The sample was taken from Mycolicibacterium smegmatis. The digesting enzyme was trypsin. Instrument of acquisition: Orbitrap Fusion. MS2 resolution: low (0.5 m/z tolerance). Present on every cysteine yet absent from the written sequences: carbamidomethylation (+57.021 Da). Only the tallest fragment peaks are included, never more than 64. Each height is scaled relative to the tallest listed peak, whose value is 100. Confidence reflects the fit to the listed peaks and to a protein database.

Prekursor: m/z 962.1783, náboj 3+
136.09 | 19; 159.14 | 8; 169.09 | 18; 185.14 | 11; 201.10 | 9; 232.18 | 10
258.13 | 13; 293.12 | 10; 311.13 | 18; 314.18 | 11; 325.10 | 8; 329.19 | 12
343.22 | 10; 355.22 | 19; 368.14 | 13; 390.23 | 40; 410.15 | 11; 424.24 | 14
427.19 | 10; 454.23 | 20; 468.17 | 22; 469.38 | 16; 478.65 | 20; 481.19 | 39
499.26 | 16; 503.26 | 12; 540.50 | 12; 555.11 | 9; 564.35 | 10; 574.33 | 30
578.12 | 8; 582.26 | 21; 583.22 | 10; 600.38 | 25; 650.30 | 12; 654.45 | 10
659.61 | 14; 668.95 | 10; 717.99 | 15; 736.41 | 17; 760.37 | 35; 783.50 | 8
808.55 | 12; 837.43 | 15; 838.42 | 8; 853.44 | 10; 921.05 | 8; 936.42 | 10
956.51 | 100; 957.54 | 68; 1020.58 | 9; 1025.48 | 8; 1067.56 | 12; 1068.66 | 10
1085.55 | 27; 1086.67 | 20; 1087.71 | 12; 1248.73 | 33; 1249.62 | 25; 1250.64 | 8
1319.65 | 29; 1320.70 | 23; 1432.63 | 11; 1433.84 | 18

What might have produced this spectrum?
GSLAGLTPEQIGQTVIAYEPVWAIGTGR
Confidence: 99%
Other possibilities: none

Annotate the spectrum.
136.09: immonium Y, 159.14: immonium W, 232.18: y2, 258.13: b3, 311.13: b4-H2O, 329.19: b4, 368.14: b5-H2O, 390.23: y4, 481.19: b6-H2O, 499.26: b6, 503.26: y5, 574.33: y6, 582.26: b7-H2O, 583.22: b7-H2O isotope, 600.38: b7, 717.99: b15-H2O++, 760.37: y7, 783.50: b16++, 936.42: b10-H2O, 956.51: y9, 957.54: y9 isotope, 1067.56: b11, 1085.55: y10, 1086.67: y10 isotope, 1319.65: y12, 1320.70: y12 isotope, 1432.63: y13

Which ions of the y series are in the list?
y2, y4, y5, y6, y7, y9, y10, y12 and y13.

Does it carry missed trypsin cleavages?
None were missed.